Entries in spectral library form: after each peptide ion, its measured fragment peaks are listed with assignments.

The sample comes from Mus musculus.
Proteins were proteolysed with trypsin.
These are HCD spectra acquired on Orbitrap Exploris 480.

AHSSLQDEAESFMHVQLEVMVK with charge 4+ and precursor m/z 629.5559
[110.07,15] (H immonium);
[120.08,19] (F immonium);
[129.07,4];
[129.10,19] (y1-18);
[130.09,10] (y1-17);
[136.08,11];
[143.12,8];
[147.11,26] (y1);
[171.11,6];
[173.09,4];
[173.13,100];
[183.15,8];
[185.13,9];
[199.18,7];
[200.14,6];
[201.09,6];
[201.12,35];
[209.10,8] (b2);
[211.14,7];
[217.08,6];
[227.18,5];
[228.13,6];
[234.63,6];
[245.08,12];
[246.18,7] (y2);
[262.14,11];
[270.14,8];
[298.21,8];
[343.23,6];
[365.16,4] (b4-18);
[370.17,6] (b7(2+));
[371.19,5] (internal QLE);
[377.22,6] (y3);
[383.17,5] (b4);
[391.23,6];
[432.25,12];
[434.69,5] (b8(2+));
[476.29,5] (y4);
[477.23,6];
[478.24,13] (b5-18);
[496.25,20] (b5);
[513.28,9];
[515.26,9];
[523.93,24];
[528.83,16];
[529.33,22];
[537.26,12];
[541.81,6] (y9(2+));
[545.33,12];
[567.63,7];
[568.29,5];
[572.34,4];
[572.84,8];
[576.30,8];
[584.64,5];
[590.64,8];
[596.64,26];
[607.32,6] (y10(2+));
[620.35,7];
[624.31,12] (b6);
[644.40,10];
[665.85,15];
[680.86,6] (y11(2+));
[685.43,5];
[709.37,23];
[709.87,23];
[713.35,6];
[724.38,27] (y12(2+));
[733.43,7];
[739.34,20] (b7);
[759.90,11];
[772.90,5];
[776.90,5];
[779.89,10] (y13-18(2+));
[781.46,11];
[785.40,18];
[785.90,25];
[788.90,22] (y13(2+));
[794.40,35];
[808.40,12];
[824.41,22] (y14(2+));
[832.46,24];
[843.39,21];
[846.49,16];
[858.90,7];
[859.39,8];
[861.44,4];
[868.38,10] (b8);
[889.44,6];
[944.52,12];
[945.54,17] (y8);
[946.47,9];
[946.95,8] (b17-18(2+));
[963.49,5];
[1057.63,9];
[1058.62,5];
[1073.51,11];
[1082.62,8];
[1083.60,7];
[1144.64,11]
Certainty: almost certain, 99%